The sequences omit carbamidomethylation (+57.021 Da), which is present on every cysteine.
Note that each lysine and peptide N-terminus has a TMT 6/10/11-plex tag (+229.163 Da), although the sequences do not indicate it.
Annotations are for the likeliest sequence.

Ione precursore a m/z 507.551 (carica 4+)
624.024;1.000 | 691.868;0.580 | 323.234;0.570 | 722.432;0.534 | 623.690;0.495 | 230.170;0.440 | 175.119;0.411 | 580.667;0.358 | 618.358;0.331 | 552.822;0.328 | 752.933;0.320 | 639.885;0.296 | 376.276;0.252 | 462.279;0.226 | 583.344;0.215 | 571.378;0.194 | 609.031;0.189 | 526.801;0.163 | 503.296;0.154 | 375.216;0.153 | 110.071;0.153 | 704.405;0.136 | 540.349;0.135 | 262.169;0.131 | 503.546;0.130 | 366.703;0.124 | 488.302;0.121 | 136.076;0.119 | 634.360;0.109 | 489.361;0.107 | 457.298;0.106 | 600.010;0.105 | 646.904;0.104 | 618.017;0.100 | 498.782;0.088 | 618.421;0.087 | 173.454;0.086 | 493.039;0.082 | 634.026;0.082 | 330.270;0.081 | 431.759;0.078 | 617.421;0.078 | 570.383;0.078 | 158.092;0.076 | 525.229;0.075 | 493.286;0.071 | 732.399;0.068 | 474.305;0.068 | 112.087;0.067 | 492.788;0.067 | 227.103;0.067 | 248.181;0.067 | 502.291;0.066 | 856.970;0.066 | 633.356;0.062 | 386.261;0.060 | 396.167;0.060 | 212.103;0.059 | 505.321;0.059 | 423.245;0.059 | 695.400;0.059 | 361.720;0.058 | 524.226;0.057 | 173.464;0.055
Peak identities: {"y1": 175.119, "y3++": 323.234, "y5++": 462.279, "y6++": 526.801, "y7++": 583.344, "y8++": 639.885, "y9++": 704.405, "y10++": 752.933, "y10+++": 502.291, "b2++": 262.169, "b4++": 375.216, "b5++": 431.759, "b6++": 488.302, "b7++": 552.822, "b8++": 634.360, "b9++": 691.868, "b10+++": 580.667, "b11+++": 618.358, "y1-NH3": 158.092, "y9-H2O++": 695.400, "b2-H2O": 505.321, "b4-NH3": 732.399, "b4-NH3++": 366.703, "precursor-NH3++++": 503.296, "int(PE)": 227.103, "H immonium": 110.071, "R-NH3 immonium": 112.087, "Y immonium": 136.076, "intact tag": 230.170, "precursor-NH3++++ iso1": 503.546}
Peptide candidates:
1) HRPELIEYDKLR | 0.99
Modifications: only the fixed ones
Elemental formula: C86[13C]8H153N23[15N]2O24
Calculated monoisotopic mass: 2026.1729 Da
Explained intensity: 56%
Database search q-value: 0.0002
Source protein: Alpha-actinin-4 (ACTN4, O43707)
Neutral mass: 2026.175 Da

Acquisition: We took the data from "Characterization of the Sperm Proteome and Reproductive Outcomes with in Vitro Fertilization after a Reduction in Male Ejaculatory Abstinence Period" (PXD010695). The material is from Homo sapiens. Conditions of this sample: material: sperm from semen; clinical group: normal. The digestion used trypsin. The mass spectrometer used was Orbitrap Fusion, with HCD as the fragmentation method.